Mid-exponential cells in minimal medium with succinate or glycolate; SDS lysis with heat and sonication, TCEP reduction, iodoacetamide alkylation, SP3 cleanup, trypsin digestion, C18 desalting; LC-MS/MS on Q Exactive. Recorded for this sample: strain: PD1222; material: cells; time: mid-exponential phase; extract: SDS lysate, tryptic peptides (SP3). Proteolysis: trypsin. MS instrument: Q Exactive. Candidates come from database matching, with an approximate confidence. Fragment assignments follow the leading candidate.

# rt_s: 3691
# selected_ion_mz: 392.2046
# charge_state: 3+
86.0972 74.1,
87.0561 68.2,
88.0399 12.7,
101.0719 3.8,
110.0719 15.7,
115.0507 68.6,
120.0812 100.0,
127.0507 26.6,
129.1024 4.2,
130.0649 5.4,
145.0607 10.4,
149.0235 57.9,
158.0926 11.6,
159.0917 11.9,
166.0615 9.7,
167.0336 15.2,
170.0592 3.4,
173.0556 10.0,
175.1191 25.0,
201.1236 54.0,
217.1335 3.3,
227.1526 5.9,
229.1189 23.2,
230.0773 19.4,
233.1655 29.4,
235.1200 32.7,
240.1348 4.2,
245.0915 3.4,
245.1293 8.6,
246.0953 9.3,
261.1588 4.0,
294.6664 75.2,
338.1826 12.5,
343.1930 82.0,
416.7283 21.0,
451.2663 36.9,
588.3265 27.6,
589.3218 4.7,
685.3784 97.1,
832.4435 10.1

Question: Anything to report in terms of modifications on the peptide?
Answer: No, none.

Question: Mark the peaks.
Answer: 86.0972 is imm L/I; 87.0561 is a2; 88.0399 is imm D; 110.0719 is imm H; 115.0507 is b2; 120.0812 is imm F; 145.0607 is int(GD-CO); 158.0926 is y1-NH3; 173.0556 is int(GD); 175.1191 is y1; 201.1236 is int(DL-CO); 217.1335 is int(FP-CO); 229.1189 is int(DL); 230.0773 is b3; 233.1655 is int(LF-CO); 235.1200 is int(PH); 245.1293 is int(FP); 261.1588 is int(LF); 294.6664 is y4++; 338.1826 is y2; 343.1930 is y5++; 416.7283 is y6++; 451.2663 is y3; 588.3265 is y4; 685.3784 is y5; 832.4435 is y6

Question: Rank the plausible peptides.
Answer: GGDLFPHLYR - 99%

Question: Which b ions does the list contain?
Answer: b2 and b3.

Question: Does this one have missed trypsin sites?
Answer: Zero missed sites.

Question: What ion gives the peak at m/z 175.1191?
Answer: Ion: y1. m/z: 175.1191. Corresponds to the last residue (R), charge 1+.

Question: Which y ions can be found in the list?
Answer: y1, y2, y3, y4, y5 and y6.